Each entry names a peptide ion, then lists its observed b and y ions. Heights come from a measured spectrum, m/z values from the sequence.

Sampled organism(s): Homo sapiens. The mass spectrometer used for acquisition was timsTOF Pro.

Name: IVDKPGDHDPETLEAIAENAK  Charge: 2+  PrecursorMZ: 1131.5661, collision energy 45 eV
[332.1928]=15.6 y3
[456.2816]=42.2 b4
[532.2725]=18.8 y5
[645.3566]=71.9 y6
[716.3937]=73.4 y7
[725.3828]=45.3 b7
[862.4418]=59.4 b8
[977.4687]=100.0 b9
[1059.5681]=56.2 y10
[1285.6635]=68.8 y12

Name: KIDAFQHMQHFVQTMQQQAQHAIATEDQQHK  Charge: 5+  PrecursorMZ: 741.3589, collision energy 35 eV
[270.6481]=24.5 y4(2+)
[284.1717]=34.3 y2
[328.1616]=19.6 y5(2+)
[357.2133]=21.7 b3
[412.2303]=49.0 y3
[420.7218]=68.6 b7(2+)
[478.7253]=48.2 y8(2+)
[535.2673]=35.7 y9(2+)
[540.2889]=32.9 y4
[550.2713]=41.3 b9(2+)
[570.7858]=17.5 y10(2+)
[575.3188]=16.1 b5
[618.8008]=42.0 b10(2+)
[639.3153]=100.0 y11(2+)
[655.3158]=64.4 y5
[692.3350]=97.9 b11(2+)
[703.3445]=25.2 y12(2+)
[703.3774]=37.1 b6
[738.8632]=48.2 y13(2+)
[741.8692]=70.6 b12(2+)
[784.3584]=39.2 y6
[802.8924]=51.0 y14(2+)
[805.8984]=28.7 b13(2+)
[856.4223]=50.3 b14(2+)
[866.9217]=17.5 y15(2+)
[885.4061]=22.4 y7
[921.9426]=62.3 b15(2+)
[930.9510]=18.2 y16(2+)
[956.4432]=29.4 y8
[985.9718]=45.5 b16(2+)
[996.4713]=35.0 y17(2+)
[1046.9951]=34.3 y18(2+)
[1050.0011]=7.0 b17(2+)
[1069.5272]=31.5 y9
[1099.5353]=31.5 b9
[1111.0244]=24.5 y19(2+)
[1140.5643]=7.7 y10
[1149.5490]=33.6 b19(2+)
[1160.5586]=30.1 y20(2+)
[1277.6233]=31.5 y11

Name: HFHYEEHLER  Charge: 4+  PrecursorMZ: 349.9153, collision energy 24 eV
[285.1346]=43.5 b2
[304.1616]=85.2 y2
[342.1772]=33.3 y5(2+)
[417.2456]=100.0 y3
[422.1747]=67.6 b6(2+)
[554.3045]=23.1 y4
[683.3471]=9.3 y5
[714.2994]=20.4 b5
[812.3897]=10.2 y6
[843.3420]=9.3 b6

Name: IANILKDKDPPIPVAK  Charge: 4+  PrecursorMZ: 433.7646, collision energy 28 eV
[218.1499]=100.0 y2
[299.1714]=13.3 b3
[317.2183]=33.3 y3
[412.2554]=11.1 b4
[414.2711]=93.3 y4
[527.3552]=40.0 y5
[721.4607]=13.3 y7
[793.4692]=50.0 b15(2+)
[1079.6095]=46.7 y10

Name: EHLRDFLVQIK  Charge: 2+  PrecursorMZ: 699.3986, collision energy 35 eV
[260.1969]=11.1 y2
[267.1088]=54.6 b2
[388.2554]=45.4 y3
[487.3239]=55.6 y4
[536.2939]=47.2 b4
[651.3209]=11.1 b5
[747.4763]=47.2 y6
[798.3893]=24.1 b6
[911.4734]=100.0 b7
[1010.5418]=57.4 b8
[1138.6003]=60.2 b9
[1251.6844]=54.6 b10

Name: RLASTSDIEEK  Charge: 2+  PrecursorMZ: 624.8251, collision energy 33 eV
[276.1554]=7.7 y2
[405.1980]=7.7 y3
[428.2616]=46.1 b4
[518.2820]=42.7 y4
[529.3093]=30.1 b5
[616.3413]=42.0 b6
[633.3090]=16.1 y5
[720.3410]=25.2 y6
[731.3682]=100.0 b7
[844.4523]=16.8 b8
[973.4949]=46.9 b9
[979.4578]=23.8 y9
[1092.5419]=7.0 y10
[1102.5375]=7.0 b10

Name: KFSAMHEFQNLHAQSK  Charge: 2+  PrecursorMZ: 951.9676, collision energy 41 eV
[433.2405]=37.8 y4
[434.2398]=15.9 b4
[565.2803]=30.5 b5
[570.2994]=40.2 y5
[702.3392]=100.0 b6
[831.3818]=26.8 b7
[1072.5535]=58.5 y9
[1338.6549]=12.2 y11
[1541.7318]=13.4 b13

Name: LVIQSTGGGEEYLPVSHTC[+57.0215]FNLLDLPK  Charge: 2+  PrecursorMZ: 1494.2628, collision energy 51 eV
[357.2496]=13.3 y3
[472.2766]=53.3 y4
[756.4250]=13.3 b8
[812.4876]=14.7 y7
[942.4891]=84.0 b10
[1071.5317]=100.0 b11

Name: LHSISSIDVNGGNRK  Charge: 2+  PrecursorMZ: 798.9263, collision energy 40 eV
[251.1503]=96.3 b2
[338.1823]=100.0 b3
[417.2568]=10.2 y3
[451.2664]=32.4 b4
[474.2783]=52.8 y4
[531.2997]=65.7 y5
[538.2984]=58.3 b5
[625.3304]=21.3 b6
[645.3427]=48.1 y6
[738.4145]=25.0 b7
[744.4111]=85.2 y7
[853.4414]=43.5 b8
[859.4380]=47.2 y8
[952.5098]=48.1 b9
[972.5221]=45.4 y9
[1059.5542]=23.1 y10
[1066.5527]=37.0 b10
[1123.5742]=19.4 b11
[1146.5862]=29.6 y11
[1346.7023]=18.5 y13

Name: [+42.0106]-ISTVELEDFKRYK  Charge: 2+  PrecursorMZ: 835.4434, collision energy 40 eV
[310.1761]=98.4 y2
[344.1816]=92.0 b3
[443.2500]=68.3 b4
[572.2926]=63.5 b5
[814.4193]=66.7 b7
[929.4462]=100.0 b8
[1098.5942]=31.7 y8
[1227.6368]=33.3 y9
[1326.7052]=36.5 y10
[1523.7740]=84.1 b12

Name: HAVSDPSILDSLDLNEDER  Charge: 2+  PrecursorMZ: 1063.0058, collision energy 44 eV
[304.1616]=48.2 y2
[308.1717]=45.8 b3
[510.2307]=28.9 b5
[662.2740]=25.3 y5
[694.3155]=100.0 b7
[775.3581]=28.9 y6
[807.3995]=31.3 b8
[1090.5011]=32.5 y9
[1205.5281]=25.3 y10
[1615.7810]=54.2 y14

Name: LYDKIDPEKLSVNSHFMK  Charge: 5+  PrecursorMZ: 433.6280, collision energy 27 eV
[278.1533]=44.2 y2
[281.6440]=61.0 y4(2+)
[423.2238]=62.4 b7(2+)
[425.2217]=49.3 y3
[487.7451]=49.3 b8(2+)
[520.2766]=59.7 b4
[562.2806]=100.0 y4
[595.8212]=31.2 y10(2+)
[649.3126]=59.7 y5
[763.3556]=76.6 y6
[766.3823]=37.7 y13(2+)
[949.4560]=39.0 y8
[1190.6350]=39.0 y10

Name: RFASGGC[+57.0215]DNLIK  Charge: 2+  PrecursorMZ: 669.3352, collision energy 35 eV
[260.1969]=58.0 y2
[304.1768]=17.3 b2
[375.2139]=100.0 b3
[462.2459]=96.3 b4
[487.3239]=74.1 y4
[519.2674]=43.2 b5
[576.2889]=75.3 b6
[602.3508]=12.3 y5
[736.3195]=70.4 b7
[819.4029]=70.4 y7
[851.3464]=65.4 b8
[963.4564]=27.1 y9
[965.3894]=69.1 b9
[1078.4735]=45.7 b10
[1191.5575]=34.6 b11